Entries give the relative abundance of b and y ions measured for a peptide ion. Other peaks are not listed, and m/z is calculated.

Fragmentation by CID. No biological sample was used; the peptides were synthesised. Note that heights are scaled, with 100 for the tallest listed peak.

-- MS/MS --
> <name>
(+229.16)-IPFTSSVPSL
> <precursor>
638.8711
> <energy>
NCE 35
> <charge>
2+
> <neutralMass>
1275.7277
# Ion m/z | Int. (%) | ion
961.556 | 100 | b7
316.187 | 64 | y3
219.134 | 2 | y2
343.254 | 1 | b1
862.487 | 1 | b6
934.488 | 1 | y9

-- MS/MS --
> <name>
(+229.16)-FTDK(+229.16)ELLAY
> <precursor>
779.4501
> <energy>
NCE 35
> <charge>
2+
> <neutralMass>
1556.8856
# Ion m/z | Int. (%) | ion
653.395 | 100 | b7++
688.913 | 82 | b8++
596.853 | 57 | b6++
593.313 | 32 | b3
965.587 | 31 | y6
540.310 | 27 | b5++
1181.661 | 5 | y8
1080.614 | 4 | y7
377.239 | 3 | b1
475.789 | 3 | b4++
478.286 | 2 | b2
1079.614 | 2 | b5
1192.698 | 2 | b6

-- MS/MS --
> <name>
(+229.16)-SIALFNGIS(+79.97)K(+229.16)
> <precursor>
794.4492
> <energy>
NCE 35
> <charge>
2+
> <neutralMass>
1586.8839
# Ion m/z | Int. (%) | ion
761.476 | 100 | b5
376.276 | 83 | y1
614.407 | 52 | b4
713.380 | 51 | y4
501.323 | 29 | b3
875.519 | 26 | b6
1045.624 | 24 | b8
430.286 | 22 | b2
974.491 | 22 | y6
1212.623 | 22 | b9
317.202 | 17 | b1
827.423 | 13 | y5
656.358 | 11 | y3
1087.575 | 10 | y7
1158.612 | 10 | y8
543.274 | 8 | y2
932.540 | 8 | b7
636.352 | 7 | y9++
544.291 | 4 | y7++
1271.696 | 4 | y9
414.215 | 2 | y5++
487.749 | 1 | y6++

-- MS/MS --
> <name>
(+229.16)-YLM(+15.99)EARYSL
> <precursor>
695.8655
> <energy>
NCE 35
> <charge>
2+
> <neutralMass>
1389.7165
# Ion m/z | Int. (%) | ion
609.336 | 100 | y5
782.396 | 56 | b4
505.271 | 25 | b6++
630.318 | 25 | b8++
393.234 | 19 | b1
506.318 | 19 | b2
998.498 | 12 | y8
738.378 | 6 | y6
853.433 | 6 | b5
885.413 | 6 | y7
1172.597 | 6 | b7